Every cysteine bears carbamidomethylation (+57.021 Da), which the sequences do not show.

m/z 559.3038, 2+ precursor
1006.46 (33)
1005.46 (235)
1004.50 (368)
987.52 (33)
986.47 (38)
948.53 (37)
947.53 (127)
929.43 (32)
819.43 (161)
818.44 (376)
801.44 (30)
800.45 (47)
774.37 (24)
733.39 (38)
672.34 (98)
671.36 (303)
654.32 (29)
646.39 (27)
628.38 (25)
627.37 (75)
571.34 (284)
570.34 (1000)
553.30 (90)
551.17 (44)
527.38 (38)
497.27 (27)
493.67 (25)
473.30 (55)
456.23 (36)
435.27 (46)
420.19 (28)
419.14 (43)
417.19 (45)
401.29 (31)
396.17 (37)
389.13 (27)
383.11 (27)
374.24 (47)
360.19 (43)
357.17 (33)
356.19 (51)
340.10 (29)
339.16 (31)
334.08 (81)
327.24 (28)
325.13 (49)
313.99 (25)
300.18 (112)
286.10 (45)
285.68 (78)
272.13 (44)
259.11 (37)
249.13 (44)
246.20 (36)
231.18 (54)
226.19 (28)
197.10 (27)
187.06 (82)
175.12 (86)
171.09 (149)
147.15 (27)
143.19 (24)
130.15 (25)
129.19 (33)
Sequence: IGEFTPVQAR, probability 0.99
Modifications: none; Theoretical neutral mass: 1116.5928 Da; Precursor mass error: +0.3 ppm; Matched intensity: 76%; Bond coverage: 9 of 9; Protein match: DUF1823 domain-containing protein (Tery_2882, Q110M0); Protein's organism: Trichodesmium erythraeum; Order not shown by the fragments: none
Marked peaks:
143.19,a2+
171.09,b2+
175.12,y1+
246.20,y2+
272.13,a3+
285.68,y5++
300.18,b3+
356.19,y3-H2O+
374.24,y3+
419.14,a4+
456.23,y4-NH3+
473.30,y4+
553.30,y5-NH3+
570.34,y5+
571.34,y5+ 13C
627.37,b6-H2O+
628.38,b6-H2O+ 13C
654.32,y6-NH3+
671.36,y6+
672.34,y6+ 13C
800.45,y7-H2O+
818.44,y7+
819.43,y7+ 13C
929.43,y8-H2O+
947.53,y8+
948.53,y8+ 13C
986.47,y9-H2O+
1004.50,y9+
1005.46,y9+ 13C

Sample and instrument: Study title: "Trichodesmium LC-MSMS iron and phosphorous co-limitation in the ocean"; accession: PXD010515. This sample is of Trichodesmium erythraeum IMS101 origin. Sample conditions: strain: IMS101. Digestion: trypsin. Tandem mass spectra were obtained on Orbitrap Fusion. Expect fragment mass errors of up to 0.5 m/z.